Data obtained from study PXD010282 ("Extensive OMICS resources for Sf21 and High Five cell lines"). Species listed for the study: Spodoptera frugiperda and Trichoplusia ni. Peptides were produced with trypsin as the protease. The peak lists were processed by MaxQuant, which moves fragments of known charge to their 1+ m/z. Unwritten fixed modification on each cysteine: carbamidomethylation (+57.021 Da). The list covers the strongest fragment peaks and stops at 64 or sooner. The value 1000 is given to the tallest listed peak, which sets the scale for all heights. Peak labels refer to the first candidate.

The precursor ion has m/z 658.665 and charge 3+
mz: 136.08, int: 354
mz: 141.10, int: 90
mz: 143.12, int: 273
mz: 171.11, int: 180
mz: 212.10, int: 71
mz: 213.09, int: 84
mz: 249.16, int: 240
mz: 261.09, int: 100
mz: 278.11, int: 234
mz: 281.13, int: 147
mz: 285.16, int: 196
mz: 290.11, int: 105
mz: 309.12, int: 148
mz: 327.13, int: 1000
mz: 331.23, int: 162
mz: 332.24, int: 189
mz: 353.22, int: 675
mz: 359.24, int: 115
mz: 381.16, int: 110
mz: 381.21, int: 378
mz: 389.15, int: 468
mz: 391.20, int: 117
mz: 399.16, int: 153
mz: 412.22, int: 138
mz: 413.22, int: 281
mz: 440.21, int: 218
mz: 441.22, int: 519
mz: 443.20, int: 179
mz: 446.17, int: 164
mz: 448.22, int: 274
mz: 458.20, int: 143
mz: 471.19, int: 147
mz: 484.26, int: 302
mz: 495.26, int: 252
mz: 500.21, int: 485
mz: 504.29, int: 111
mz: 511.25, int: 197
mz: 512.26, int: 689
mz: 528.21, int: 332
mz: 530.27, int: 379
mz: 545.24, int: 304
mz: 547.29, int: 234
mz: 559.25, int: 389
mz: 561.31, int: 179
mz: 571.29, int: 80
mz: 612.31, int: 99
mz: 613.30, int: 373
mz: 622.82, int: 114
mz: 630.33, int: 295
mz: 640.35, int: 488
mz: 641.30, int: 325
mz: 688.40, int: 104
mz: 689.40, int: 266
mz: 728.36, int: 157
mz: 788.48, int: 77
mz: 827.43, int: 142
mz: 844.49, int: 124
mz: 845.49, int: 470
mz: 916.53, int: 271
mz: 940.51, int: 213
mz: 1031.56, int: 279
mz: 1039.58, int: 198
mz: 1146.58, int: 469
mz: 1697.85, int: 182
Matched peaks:
136.08	immonium Y
249.16	a2
728.36	y6
827.43	y7
940.51	y8
1039.58	y9
1697.85	y16
Peptide matches:
1. IYSGGNDDIVIVHDLESK	90%
Mods: none
Explained intensity: 9%
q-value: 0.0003
Observed mass: 1972.973 Da
Stretches of unproven order: I1-Y2, S3-I9, H13-K18